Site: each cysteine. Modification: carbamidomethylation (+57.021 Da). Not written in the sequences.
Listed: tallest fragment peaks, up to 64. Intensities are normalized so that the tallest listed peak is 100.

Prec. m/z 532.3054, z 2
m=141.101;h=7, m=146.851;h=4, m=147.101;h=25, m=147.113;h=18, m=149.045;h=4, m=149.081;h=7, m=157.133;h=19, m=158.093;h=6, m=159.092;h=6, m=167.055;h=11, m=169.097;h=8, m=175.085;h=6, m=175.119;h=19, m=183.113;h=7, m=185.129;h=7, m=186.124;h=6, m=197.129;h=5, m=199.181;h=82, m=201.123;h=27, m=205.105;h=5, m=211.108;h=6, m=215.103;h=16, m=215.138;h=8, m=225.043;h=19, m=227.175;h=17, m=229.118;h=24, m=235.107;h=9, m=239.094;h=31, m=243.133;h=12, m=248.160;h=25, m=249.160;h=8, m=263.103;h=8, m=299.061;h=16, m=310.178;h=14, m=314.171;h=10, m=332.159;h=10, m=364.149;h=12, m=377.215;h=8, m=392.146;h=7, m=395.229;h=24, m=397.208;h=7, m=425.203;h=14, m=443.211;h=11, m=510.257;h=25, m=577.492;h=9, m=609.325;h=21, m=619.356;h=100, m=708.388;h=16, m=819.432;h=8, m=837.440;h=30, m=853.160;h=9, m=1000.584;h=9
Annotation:
- 147.113: y1
- 248.160: y2
- 395.229: y3
- 510.257: y4
- 609.325: y5
- 708.388: y6
- 837.440: y7
- 227.175: b2
- 377.215: y3-H2O
- 819.432: y7-H2O
- 199.181: a2
- 314.171: internal VVD
- 364.149: internal DFT
- 443.211: internal EVVD
Interpretation: LIEVVDFTK
Probability: 99%
Runners-up: none
PTMs: none; Elemental formula: C50H82N10O15; Intensity explained: 37%; Bond coverage: 7 of 8; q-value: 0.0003; From protein: Uncharacterized protein (MMYC01_200343, A0A175WJU3); Location: 75-83

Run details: organism=Madurella mycetomatis. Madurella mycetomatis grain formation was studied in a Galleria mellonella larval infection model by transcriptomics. Sample conditions: strain: MM55; material: mycelia; treatment: iron limitation; time: 7 days; medium: iron-deplete yeast nitrogen base with glucose and glutamine, pH 6.5; extract: SDS lysate, FASP tryptic digest. Protease used: trypsin. Mass spectrometer: Q Exactive. Fragmentation method: HCD.